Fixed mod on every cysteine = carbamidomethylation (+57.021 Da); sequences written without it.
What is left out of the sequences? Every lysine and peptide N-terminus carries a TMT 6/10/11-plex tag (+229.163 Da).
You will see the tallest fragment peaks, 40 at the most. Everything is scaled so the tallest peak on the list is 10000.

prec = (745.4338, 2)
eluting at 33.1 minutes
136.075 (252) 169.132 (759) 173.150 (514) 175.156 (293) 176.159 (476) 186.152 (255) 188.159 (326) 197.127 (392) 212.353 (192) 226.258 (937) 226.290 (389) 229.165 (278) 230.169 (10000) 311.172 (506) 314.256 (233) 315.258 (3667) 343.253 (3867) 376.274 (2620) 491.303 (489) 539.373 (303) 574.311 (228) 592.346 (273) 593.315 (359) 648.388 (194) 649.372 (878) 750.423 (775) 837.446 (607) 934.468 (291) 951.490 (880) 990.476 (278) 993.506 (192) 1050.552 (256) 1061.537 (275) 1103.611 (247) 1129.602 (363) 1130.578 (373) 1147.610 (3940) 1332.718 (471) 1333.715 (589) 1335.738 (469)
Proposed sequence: IPVNSTGTDK
Confidence in the match: near certain, 99%
PTMs: only the fixed ones | Formula: C59[13C]8H114N14[15N]2O21 | Mass error: -1.5 ppm | Intensity explained: 81% | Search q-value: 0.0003 | Order taken from the database: none
Assignments: int PV-CO = 169.132, int PV = 197.127, whole tag = 230.169, int PVN = 311.172, a1 = 315.258, b1 = 343.253, y1 = 376.274, y2 = 491.303, b3 = 539.373, y9^2+ = 574.311, y3 = 592.346, y4 = 649.372, y5 = 750.423, y6 = 837.446, y7-NH3 = 934.468, y7 = 951.490, y8 = 1050.552, y9-H2O = 1129.602, y9-NH3 = 1130.578, y9 = 1147.610

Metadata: Taxonomy: Homo sapiens. Experimental condition: strain: SaOS-2; material: osteosarcoma cells; tmt mix: MST4 overexpression and empty vector control, three replicates each. Protease for the digest: trypsin. The mass spectrometer used was Orbitrap Fusion, with HCD as the fragmentation method.